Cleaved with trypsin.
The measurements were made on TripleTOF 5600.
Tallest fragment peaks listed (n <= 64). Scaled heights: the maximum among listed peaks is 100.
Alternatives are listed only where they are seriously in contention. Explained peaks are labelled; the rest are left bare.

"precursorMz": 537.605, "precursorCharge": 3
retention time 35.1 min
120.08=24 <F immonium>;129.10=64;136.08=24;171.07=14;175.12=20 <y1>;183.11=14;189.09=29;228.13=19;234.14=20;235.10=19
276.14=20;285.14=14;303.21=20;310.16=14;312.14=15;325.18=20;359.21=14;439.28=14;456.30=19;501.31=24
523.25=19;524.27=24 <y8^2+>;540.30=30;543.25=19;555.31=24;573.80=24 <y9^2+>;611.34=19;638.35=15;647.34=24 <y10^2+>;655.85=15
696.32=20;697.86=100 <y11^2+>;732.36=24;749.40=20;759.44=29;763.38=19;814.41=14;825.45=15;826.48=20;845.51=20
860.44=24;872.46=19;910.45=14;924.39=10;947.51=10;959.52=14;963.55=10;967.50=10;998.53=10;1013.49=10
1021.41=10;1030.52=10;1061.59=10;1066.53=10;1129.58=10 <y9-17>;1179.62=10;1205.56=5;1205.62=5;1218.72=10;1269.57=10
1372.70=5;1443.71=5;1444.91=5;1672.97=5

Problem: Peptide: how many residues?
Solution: Length: 13 residues.

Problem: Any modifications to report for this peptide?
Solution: Yes, it has carbamidomethylation on C11.

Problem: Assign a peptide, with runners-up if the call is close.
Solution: SETFVNLREVC[Carbamidomethyl]TR
Certainty: 0.99

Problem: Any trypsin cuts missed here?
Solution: missed=1; after R8.

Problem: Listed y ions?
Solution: y1, y8, y9, y10 and y11.